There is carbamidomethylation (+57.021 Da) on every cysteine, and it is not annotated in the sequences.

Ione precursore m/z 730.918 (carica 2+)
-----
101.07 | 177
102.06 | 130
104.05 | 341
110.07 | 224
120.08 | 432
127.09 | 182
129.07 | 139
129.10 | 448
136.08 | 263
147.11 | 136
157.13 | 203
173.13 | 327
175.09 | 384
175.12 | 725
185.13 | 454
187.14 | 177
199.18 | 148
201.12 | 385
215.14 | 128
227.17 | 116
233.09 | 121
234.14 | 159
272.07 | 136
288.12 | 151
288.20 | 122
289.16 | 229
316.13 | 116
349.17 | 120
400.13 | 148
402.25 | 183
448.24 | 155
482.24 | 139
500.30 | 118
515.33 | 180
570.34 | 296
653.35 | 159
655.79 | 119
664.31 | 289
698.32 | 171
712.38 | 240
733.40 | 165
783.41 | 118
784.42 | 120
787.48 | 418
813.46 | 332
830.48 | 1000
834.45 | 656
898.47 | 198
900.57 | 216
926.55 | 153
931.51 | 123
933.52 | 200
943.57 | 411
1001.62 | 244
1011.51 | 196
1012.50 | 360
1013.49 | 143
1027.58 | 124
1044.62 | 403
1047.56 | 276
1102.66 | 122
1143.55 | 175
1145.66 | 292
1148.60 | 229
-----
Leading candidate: LAMTTLGSK(carb)IINR (probable)
Chemical formula: C62H113N19O19S
Intensity explained: 32%
Bond coverage: 9 of 12
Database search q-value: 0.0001
Protein's organism: Dreissena polymorpha
Neutral mass: 1459.821 Da
Residues whose order the peaks leave open: L1-A2, G7-K9
Ion assignments: y7 at 830.48 | y1 at 175.12 | b2 at 185.13 | y8 at 943.57 | y9 at 1044.62 | imm(M) at 104.05 | y7-NH3 at 813.46 | y10 at 1145.66 | y2 at 289.16 | a2 at 157.13 | y3 at 402.25 | y4 at 515.33 | y8-NH3 at 926.55 | y9-NH3 at 1027.58

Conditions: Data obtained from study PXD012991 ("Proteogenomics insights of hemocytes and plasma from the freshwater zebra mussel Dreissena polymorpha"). organism=Dreissena polymorpha. Cleaved with trypsin. Which instrument? Q Exactive.